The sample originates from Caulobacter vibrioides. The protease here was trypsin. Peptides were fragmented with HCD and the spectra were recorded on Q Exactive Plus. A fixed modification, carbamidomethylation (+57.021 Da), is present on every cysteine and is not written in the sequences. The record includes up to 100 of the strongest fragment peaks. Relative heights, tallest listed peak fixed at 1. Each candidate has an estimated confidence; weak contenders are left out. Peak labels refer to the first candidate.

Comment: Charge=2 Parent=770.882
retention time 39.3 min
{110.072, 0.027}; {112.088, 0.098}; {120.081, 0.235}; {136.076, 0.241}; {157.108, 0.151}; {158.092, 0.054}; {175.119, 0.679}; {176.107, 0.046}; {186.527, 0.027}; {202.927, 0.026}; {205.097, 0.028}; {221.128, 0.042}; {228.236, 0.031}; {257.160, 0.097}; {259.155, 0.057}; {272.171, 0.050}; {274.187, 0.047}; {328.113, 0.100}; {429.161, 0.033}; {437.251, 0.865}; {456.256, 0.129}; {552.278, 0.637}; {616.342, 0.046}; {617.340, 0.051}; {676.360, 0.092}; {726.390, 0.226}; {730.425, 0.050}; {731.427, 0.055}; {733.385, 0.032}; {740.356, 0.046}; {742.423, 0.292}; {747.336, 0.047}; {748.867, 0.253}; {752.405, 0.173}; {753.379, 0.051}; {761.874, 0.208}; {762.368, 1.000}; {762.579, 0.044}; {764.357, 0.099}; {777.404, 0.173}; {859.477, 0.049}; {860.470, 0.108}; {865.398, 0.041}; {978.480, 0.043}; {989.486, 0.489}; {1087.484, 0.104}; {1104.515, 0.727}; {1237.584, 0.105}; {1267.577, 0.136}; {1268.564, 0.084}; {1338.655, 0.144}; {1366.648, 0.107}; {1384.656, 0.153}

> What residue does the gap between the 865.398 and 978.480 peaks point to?
They sit 113.082 apart, and that matches leucine or isoleucine (L/I) (residue mass 113.084).

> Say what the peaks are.
imm R-NH3 112.088 | imm F 120.081 | imm Y 136.076 | y1-H2O 157.108 | y1-NH3 158.092 | y1 175.119 | FG internal 205.097 | y2-NH3 257.160 | y2 274.187 | PDD internal 328.113 | TPDD internal 429.161 | y3 437.251 | y4 552.278 | b6 676.360 | y6-NH3 747.336 | precursor-H2O^2 761.874 | precursor-NH3^2 762.368 | y6 764.357 | b7 777.404 | y7 865.398 | y8 978.480 | b9 989.486 | b10-NH3 1087.484 | b10 1104.515 | y11 1237.584 | b11 1267.577 | a12 1338.655 | b12 1366.648 | y12 1384.656

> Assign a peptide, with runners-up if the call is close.
RFGAMLTPDDYVR (almost certain)

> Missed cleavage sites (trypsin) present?
1 in total, after R1.

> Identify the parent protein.
Soluble lytic murein transglycosylase SdpA (sdpA, A0A0H3C7P1), residues 196 to 208.

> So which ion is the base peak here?
m/z 762.368 is due to precursor-NH3^2, that is, the whole peptide after loss of ammonia.